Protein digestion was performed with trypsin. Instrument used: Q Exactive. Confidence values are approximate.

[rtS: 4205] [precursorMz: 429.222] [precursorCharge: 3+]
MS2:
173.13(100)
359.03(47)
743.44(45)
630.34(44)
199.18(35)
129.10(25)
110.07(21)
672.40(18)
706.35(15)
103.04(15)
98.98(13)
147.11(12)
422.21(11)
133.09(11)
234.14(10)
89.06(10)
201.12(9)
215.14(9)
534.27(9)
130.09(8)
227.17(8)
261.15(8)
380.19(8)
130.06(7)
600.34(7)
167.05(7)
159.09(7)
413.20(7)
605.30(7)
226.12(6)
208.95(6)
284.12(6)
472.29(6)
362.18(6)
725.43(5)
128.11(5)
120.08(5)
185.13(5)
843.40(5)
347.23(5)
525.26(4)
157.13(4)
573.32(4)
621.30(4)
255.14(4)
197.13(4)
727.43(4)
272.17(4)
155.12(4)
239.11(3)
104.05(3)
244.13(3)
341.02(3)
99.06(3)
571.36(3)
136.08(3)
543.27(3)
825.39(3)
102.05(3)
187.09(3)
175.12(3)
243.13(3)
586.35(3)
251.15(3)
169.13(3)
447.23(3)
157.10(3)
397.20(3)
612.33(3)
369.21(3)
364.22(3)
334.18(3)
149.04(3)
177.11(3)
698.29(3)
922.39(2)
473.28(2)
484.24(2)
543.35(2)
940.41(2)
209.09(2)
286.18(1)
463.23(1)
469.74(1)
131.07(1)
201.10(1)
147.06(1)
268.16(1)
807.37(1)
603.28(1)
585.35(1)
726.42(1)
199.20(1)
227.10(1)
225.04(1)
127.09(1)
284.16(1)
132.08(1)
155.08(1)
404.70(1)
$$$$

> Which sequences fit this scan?
SIELHTGTWNK
Confidence: 99%

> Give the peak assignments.
  102.05 imm. E
  110.07 imm. H
  129.10 y1-H2O
  130.09 y1-NH3
  147.11 y1
  159.09 imm. W
  173.13 a2
  201.12 b2
  244.13 y2-NH3
  261.15 y2
  362.18 int(ELH-H2O)
  380.19 int(ELH)
  413.20 y7-H2O 2+
  422.21 y7 2+
  447.23 y3
  469.74 y8-H2O 2+
  534.27 y9-H2O 2+
  543.27 y9 2+
  605.30 y5
  706.35 y6
  825.39 y7-H2O
  843.40 y7

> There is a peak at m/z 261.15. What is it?
mz=261.15; ion=y2; description=the last 2 residues (NK), charge 1+